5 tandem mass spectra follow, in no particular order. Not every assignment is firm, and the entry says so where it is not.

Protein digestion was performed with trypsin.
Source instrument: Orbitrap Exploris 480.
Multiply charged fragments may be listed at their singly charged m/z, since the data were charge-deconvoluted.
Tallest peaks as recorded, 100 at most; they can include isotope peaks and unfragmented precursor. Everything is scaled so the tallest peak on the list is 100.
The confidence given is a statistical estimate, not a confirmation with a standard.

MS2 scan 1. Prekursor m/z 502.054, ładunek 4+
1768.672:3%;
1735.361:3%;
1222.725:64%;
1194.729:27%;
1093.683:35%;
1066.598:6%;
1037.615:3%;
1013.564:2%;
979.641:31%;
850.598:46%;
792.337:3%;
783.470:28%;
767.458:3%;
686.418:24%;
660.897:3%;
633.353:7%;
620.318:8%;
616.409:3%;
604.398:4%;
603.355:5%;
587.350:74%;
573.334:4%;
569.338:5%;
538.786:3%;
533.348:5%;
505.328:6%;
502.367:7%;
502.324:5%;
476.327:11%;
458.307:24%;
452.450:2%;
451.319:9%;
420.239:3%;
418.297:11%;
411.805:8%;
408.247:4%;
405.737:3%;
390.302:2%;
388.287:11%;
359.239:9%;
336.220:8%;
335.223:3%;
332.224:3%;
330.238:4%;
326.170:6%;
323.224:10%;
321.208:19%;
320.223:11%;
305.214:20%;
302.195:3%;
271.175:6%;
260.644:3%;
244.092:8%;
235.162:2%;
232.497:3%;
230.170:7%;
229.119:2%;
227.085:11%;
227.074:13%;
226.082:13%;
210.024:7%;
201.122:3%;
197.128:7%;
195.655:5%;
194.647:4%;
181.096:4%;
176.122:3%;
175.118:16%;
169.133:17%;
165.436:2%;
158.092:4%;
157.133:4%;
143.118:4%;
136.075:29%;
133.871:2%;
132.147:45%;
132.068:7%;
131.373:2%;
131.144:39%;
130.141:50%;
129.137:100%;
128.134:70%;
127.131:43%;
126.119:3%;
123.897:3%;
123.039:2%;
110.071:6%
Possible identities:
  (+304.21)-LK(+304.21)ENEPVEVALR, firm
Fragment assignments:
reporter	126.119
reporter	127.131
reporter	128.134
reporter	129.137
reporter	130.141
reporter	131.144
reporter	132.147
y1-17	158.092
int PV-28	169.133
y1	175.118
y1 iso1	176.122
int PV	197.128
int VE-28	201.122
int EN-18	226.082
int VE	229.119
int EN	244.092
y2-17	271.175
intact tag	305.214
int EPV	326.170
y3	359.239
a1	390.302
b1	418.297
y4	458.307
y5-18	569.338
y5	587.350
b5-17^2	603.355
y6	686.418
y7	783.470
b2	850.598
b3	979.641
b4	1093.683
a5	1194.729
b5	1222.725

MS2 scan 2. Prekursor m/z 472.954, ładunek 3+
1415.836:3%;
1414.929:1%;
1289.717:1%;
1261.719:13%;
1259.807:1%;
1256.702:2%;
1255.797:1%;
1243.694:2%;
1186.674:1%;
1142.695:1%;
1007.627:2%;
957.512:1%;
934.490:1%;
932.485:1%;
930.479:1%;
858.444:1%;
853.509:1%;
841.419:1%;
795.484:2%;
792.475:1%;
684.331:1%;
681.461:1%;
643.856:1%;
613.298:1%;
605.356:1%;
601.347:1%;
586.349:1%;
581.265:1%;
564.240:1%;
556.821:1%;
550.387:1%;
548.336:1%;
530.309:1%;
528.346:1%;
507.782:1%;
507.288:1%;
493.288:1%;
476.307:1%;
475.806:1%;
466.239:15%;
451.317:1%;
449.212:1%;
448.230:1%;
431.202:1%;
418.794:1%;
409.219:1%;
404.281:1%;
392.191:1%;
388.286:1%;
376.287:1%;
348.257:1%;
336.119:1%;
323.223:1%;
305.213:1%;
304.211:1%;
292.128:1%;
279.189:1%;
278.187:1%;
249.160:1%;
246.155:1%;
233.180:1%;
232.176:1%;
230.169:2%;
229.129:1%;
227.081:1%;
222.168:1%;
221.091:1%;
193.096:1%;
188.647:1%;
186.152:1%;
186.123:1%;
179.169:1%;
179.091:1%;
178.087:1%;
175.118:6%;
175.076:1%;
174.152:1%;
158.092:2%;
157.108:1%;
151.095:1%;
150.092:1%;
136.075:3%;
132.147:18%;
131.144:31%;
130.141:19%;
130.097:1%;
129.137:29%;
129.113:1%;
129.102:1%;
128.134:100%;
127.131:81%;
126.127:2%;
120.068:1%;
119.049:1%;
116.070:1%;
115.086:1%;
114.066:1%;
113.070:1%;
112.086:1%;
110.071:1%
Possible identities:
  (+304.21)-VK(+304.21)DGYAR, firm
Fragment assignments:
imm R-17	112.086
reporter	126.127
reporter	127.131
reporter	128.134
imm R	129.113
reporter	129.137
reporter	130.141
reporter	131.144
reporter	132.147
imm Y	136.075
y1-18	157.108
y1-17	158.092
y1	175.118
int GY-28	193.096
int GY	221.091
y2-17	229.129
y2	246.155
int GYA	292.128
intact tag	305.213
int DGY	336.119
a1	376.287
y3-17	392.191
b1	404.281
y3	409.219
b2^2	418.794
y4-18	448.230
y4-17	449.212
y4	466.239
b3^2	476.307
y6^2	507.288
int K(+304.21)D	548.336
y5-17	564.240
y5	581.265
b5^2	586.349
int K(+304.21)DG	605.356

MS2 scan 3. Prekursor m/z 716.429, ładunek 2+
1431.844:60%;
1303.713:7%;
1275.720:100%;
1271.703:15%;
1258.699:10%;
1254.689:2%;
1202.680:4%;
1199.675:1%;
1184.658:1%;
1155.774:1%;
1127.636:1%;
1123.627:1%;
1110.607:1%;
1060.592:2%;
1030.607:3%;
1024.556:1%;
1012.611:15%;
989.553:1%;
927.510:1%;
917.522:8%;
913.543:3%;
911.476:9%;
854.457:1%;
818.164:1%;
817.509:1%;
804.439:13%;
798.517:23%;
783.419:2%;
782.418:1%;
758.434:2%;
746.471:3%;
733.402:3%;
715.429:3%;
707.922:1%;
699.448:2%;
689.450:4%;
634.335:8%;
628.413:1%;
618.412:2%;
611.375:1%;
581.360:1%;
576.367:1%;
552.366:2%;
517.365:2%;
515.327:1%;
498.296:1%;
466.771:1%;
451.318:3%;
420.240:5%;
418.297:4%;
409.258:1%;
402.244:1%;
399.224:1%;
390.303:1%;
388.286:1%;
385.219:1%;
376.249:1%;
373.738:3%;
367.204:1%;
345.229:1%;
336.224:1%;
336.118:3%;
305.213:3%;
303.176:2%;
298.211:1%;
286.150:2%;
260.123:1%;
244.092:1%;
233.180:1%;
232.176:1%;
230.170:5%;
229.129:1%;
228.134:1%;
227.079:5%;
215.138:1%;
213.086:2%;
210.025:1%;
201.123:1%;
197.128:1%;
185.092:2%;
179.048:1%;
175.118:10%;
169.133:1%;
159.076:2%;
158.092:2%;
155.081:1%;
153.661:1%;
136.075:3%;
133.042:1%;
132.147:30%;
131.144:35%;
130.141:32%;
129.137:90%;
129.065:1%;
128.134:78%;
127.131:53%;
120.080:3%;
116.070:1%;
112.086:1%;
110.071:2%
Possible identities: none found

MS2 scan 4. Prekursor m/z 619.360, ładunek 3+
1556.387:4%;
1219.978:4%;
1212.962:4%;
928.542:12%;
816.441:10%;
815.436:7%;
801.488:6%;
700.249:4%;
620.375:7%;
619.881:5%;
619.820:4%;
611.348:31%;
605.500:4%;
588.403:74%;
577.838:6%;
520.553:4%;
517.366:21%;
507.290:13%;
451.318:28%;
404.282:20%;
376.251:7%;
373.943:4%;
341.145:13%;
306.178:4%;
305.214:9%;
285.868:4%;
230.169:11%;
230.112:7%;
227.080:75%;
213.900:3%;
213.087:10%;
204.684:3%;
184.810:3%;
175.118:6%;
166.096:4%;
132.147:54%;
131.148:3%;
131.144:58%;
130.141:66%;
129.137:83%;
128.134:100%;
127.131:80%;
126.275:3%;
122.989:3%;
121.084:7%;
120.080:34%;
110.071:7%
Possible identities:
  (+304.21)-VIAPDQIGFC(+57.02)K(+304.21), firm
Fragment assignments:
imm F	120.080
imm F iso1	121.084
reporter	127.131
reporter	128.134
reporter	129.137
reporter	130.141
reporter	131.144
reporter	131.148
reporter	132.147
int PD	213.087
intact tag	305.214
y2^2	306.178
int PDQ	341.145
b1	404.282
y1	451.318
b2	517.366
b3	588.403
y2	611.348
y4	815.436
b6	928.542

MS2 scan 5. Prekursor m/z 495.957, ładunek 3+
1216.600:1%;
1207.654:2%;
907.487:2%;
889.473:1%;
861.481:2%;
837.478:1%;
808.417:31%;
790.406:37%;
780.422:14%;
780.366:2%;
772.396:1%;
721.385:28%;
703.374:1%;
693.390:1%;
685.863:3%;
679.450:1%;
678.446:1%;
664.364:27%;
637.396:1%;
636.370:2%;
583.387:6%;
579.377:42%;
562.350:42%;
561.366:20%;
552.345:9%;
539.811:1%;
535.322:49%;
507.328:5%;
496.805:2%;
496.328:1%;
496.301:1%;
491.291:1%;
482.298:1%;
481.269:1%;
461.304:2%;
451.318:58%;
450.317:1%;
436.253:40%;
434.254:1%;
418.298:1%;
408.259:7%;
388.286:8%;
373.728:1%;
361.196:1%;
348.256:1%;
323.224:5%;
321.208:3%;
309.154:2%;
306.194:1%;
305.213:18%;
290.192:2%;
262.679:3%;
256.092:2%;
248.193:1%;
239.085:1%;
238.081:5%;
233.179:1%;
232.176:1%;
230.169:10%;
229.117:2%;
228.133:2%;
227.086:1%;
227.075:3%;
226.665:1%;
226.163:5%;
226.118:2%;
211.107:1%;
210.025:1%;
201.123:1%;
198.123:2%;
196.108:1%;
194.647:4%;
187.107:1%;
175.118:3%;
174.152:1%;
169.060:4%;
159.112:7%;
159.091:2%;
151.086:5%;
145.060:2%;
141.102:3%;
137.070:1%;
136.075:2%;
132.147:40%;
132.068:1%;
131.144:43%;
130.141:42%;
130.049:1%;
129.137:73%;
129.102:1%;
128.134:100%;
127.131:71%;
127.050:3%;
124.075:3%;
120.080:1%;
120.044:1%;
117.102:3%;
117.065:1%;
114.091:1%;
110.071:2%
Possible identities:
  (+304.21)-MVEGSVQK(+304.21), firm
Fragment assignments:
int GS-28	117.065
int GS-18	127.050
reporter	127.131
reporter	128.134
reporter	129.137
reporter	130.141
reporter	131.144
reporter	132.147
int GS	145.060
int SV-28	159.112
int SV	187.107
int VE-28	201.123
int VE-18	211.107
y1^2	226.163
y1^2 iso1	226.665
int VQ	228.133
int VE	229.117
y2^2	290.192
intact tag	305.213
a1	408.259
b1	436.253
y1	451.318
a2	507.328
b2	535.322
y2-18	561.366
y2-17	562.350
y2	579.377
a3	636.370
b3	664.364
y3	678.446
a4	693.390
b4-18	703.374
b4	721.385
a5	780.422
b5-18	790.406
b5	808.417
b6-18	889.473
b6	907.487